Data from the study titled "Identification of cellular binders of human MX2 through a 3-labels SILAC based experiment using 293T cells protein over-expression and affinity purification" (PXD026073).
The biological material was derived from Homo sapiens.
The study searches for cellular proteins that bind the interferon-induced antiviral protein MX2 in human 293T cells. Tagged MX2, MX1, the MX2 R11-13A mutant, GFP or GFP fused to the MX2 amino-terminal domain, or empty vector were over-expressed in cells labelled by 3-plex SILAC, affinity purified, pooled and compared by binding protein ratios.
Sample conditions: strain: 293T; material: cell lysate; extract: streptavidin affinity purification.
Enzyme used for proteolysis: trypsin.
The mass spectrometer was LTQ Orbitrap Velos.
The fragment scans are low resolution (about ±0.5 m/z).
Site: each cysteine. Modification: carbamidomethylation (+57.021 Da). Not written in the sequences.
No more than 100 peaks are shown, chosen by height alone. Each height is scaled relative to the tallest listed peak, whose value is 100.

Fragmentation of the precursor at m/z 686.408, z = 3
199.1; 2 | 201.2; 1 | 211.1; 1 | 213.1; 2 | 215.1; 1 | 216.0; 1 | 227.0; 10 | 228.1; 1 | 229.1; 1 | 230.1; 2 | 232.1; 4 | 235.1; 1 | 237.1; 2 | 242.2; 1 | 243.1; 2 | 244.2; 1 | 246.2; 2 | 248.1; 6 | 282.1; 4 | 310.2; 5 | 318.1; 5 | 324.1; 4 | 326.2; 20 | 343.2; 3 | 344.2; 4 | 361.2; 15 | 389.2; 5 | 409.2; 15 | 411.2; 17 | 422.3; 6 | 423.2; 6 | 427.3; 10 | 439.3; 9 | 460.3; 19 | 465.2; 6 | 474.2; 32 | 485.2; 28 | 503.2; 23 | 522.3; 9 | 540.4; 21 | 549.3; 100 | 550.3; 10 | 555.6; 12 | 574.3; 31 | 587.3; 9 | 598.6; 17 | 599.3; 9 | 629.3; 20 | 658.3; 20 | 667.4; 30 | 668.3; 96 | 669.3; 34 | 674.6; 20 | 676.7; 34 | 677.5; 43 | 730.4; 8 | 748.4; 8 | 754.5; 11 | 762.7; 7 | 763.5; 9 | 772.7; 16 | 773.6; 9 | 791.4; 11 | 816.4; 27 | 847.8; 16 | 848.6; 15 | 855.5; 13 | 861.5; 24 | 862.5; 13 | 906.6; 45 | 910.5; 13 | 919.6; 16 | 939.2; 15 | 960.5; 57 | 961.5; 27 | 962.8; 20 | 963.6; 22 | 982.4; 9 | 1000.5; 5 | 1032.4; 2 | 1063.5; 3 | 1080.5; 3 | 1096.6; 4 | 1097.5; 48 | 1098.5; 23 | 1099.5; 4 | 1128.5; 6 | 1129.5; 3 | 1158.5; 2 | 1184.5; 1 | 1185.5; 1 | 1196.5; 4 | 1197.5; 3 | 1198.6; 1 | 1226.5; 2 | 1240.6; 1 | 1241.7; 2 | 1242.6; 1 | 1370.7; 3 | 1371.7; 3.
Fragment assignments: [(318.1, "y2"), (389.2, "y3"), (503.2, "y4"), (574.3, "y5"), (344.2, "y6^2"), (816.4, "y7"), (465.2, "y8^2"), (1000.5, "y9"), (1097.5, "y10"), (549.3, "y10^2"), (1196.5, "y11"), (762.7, "y14^2"), (906.6, "y17^2"), (246.2, "b2"), (748.4, "b7"), (861.5, "b8"), (960.5, "b9"), (1128.5, "b11"), (1241.7, "b12"), (1370.7, "b13"), (939.2, "b18^2"), (485.2, "y4-H2O"), (1080.5, "y10-NH3"), (540.4, "y10-H2O^2"), (730.4, "b7-H2O"), (862.5, "b8 isotope"), (961.5, "b9 isotope"), (1098.5, "y10 isotope"), (1129.5, "b11 isotope"), (1197.5, "y11 isotope"), (1242.6, "b12 isotope"), (1371.7, "b13 isotope")]
Top hit: K[Label:2H(4)]ISSIQSIVPALEIANAHR[Label:13C(6)] (prob. 99%)
Modifications: a SILAC label on K1 and a heavy SILAC label on R19
Elemental formula: C84[13C]6H151[2H]4N27O27
Monoisotopic mass: 2056.2038 Da
Intensity explained: 42%
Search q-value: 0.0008
Protein: 60 kDa heat shock protein, mitochondrial (HSPD1, P10809)
Location: 250-268
Taxon: Homo sapiens
Measured neutral mass: 2056.202 Da
Stretches of unproven order: K1-I2, S3-I5, Q6-S7